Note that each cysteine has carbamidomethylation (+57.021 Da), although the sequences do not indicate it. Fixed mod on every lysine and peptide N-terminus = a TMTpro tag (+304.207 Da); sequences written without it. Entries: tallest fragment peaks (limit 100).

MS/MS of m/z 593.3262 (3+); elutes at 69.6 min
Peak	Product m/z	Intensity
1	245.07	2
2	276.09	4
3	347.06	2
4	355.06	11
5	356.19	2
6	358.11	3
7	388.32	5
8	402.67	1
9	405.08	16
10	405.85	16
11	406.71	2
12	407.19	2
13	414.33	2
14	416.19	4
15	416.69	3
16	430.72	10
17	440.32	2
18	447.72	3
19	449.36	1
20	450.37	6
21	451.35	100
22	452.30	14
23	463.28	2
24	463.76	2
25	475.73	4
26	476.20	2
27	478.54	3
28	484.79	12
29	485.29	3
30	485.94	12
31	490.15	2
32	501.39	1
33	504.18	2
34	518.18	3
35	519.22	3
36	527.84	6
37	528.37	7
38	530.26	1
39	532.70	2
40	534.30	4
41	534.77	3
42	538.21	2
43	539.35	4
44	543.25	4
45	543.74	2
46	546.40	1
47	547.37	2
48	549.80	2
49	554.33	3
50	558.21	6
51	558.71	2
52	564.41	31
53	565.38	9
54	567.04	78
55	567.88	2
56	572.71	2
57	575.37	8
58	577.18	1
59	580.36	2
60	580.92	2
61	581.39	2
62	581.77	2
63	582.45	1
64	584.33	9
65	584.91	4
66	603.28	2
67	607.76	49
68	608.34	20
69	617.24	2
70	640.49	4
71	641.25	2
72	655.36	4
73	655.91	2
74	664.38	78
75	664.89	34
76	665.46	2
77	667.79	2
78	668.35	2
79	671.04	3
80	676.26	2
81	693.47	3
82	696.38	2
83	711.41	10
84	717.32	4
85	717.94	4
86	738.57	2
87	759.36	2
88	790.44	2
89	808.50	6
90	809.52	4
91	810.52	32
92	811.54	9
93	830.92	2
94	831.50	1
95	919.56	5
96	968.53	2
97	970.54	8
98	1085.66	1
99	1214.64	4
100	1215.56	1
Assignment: AYTAVCDELK (confidence 99%)
Monoisotopic mass: 1776.9577 Da; Precursor mass error: -0.5 ppm; Bond coverage: 8 of 9; From protein: Uncharacterized protein (KY5_6407c, A0A291QJ05); Order taken from the database: A1-Y2
Assigned peaks:
ion	m/z
y1	451.35
y1 M+1	452.30
y5++	484.79
b2	539.35
b7++	543.25
y2	564.41
y2 M+1	565.38
b8++	607.76
b3	640.49
b9-H2O++	655.36
b9++	664.38
b4	711.41
y4-H2O	790.44
y4	808.50
b5	810.52
b5 M+1	811.54
y5	968.53
b6	970.54
b8	1214.64
b8 M+1	1215.56

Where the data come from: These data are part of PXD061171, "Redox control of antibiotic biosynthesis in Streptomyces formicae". This sample is of Streptomyces formicae origin. Sample conditions: material: whole-cell biomass; medium: SFM agar; time: 5 days growth. The proteins were cleaved with trypsin. MS instrument: Orbitrap Eclipse | fragmentation: CID. Low-resolution MS/MS; allow 0.5 m/z on fragment masses.